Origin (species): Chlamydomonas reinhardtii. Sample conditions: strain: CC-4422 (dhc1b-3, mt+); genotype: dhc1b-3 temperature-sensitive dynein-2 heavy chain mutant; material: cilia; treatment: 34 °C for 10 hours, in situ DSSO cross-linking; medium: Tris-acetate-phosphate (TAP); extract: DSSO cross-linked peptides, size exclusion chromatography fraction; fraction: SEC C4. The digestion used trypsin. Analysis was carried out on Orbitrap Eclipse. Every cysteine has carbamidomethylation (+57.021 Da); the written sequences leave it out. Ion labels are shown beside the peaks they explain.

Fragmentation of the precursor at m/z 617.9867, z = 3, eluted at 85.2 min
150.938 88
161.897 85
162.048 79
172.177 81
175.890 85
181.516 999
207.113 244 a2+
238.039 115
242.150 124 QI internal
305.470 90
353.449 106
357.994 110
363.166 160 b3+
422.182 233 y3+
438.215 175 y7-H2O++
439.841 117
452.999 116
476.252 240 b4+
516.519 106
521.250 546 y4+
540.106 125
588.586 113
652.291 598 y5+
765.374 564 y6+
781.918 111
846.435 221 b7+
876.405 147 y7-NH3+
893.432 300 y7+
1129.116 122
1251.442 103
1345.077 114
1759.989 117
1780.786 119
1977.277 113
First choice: AYQIIQELQLMVCSR 0.99
Chemical formula: C80H134N22O24S2
Intensity explained: 52%
Cleavages seen: 8 of 14
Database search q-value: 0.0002
Source protein: Uncharacterized protein (CHLRE_16g674600v5, A0A2K3CVH4)
Organism: Chlamydomonas reinhardtii